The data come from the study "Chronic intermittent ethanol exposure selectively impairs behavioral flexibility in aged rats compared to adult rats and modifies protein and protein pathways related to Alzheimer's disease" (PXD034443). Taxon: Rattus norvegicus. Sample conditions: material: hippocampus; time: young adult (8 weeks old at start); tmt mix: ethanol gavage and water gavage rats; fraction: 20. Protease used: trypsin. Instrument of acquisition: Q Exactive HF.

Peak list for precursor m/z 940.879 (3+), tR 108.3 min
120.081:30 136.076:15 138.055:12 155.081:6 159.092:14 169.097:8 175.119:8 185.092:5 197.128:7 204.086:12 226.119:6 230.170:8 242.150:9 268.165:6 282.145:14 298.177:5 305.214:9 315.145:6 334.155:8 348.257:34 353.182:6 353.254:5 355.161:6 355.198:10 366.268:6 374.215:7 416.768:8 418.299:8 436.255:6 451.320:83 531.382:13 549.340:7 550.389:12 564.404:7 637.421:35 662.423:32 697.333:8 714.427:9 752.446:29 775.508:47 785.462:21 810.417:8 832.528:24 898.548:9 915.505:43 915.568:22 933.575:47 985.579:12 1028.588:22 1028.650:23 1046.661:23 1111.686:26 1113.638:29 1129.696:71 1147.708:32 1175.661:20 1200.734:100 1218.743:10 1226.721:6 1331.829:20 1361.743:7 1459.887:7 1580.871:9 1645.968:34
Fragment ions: 120.081 is Imm-F; 136.076 is Imm-Y; 159.092 is Imm-W; 242.150 is internal-LQ; 305.214 is whole tag; 315.145 is internal-QW; 334.155 is internal-WF; 418.299 is b1; 451.320 is y1; 531.382 is b2; 550.389 is y2; 637.421 is y3; 662.423 is b3; 752.446 is y4; 775.508 is b4; 832.528 is b5; 915.505 is y5; 915.568 is b6-H2O; 933.575 is b6; 1028.588 is y6; 1028.650 is b7-H2O; 1046.661 is b7; 1129.696 is b8-H2O; 1147.708 is b8; 1175.661 is y7; 1200.734 is b9-H2O; 1218.743 is b9; 1331.829 is b10; 1361.743 is y8; 1459.887 is b11; 1645.968 is b12
Call: (+304.21)-IIMIGTLTALQWFIYDSVK(+304.21) [99%]
Modified residues: a TMTpro tag on the N-terminus and a TMTpro tag on K19; Molecular formula: C122[13C]14H216N24[15N]4O33S; Theoretical neutral mass: 2819.6156 Da; Backbone bonds with an ion: 18 of 18; Source protein: Solute carrier family 25 member 3 (Slc25a3, P16036); Position in protein: 313-331; Protein's organism: Rattus norvegicus; Precursor neutral mass: 2819.615 Da; Residues whose order the peaks leave open: none